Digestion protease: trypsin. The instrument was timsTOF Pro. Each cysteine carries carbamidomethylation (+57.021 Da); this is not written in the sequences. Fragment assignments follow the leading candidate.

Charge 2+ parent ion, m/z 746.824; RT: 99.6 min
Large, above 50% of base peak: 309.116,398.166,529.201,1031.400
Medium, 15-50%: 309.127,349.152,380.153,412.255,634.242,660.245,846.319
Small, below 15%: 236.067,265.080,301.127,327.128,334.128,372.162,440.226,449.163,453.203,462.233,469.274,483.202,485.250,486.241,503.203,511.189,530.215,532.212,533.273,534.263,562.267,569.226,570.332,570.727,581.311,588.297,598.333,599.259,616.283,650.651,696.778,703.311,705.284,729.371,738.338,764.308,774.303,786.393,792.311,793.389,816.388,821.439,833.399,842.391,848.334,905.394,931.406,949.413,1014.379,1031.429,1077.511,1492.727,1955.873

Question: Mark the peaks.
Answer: 236.067 -> y2, 301.127 -> int(WN), 309.116 -> b3-H2O, 327.128 -> b3, 349.152 -> y3, 372.162 -> int(WNA), 380.153 -> b4-H2O, 398.166 -> b4, 412.255 -> int(NALL), 449.163 -> int(MMW), 462.233 -> y4, 485.250 -> int(WNAL), 503.203 -> int(MWNA), 511.189 -> b5-H2O, 529.201 -> b5, 533.273 -> y5, 660.245 -> b6, 833.399 -> y7, 846.319 -> b7, 1014.379 -> b9-NH3, 1031.400 -> b9

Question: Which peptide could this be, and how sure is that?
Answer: [-17.0265]-QQSAMMWNALLGC, probability 99%

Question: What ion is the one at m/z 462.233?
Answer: The ion at m/z 462.233 is y4, corresponding to the last 4 residues (LLGC), charge 1+.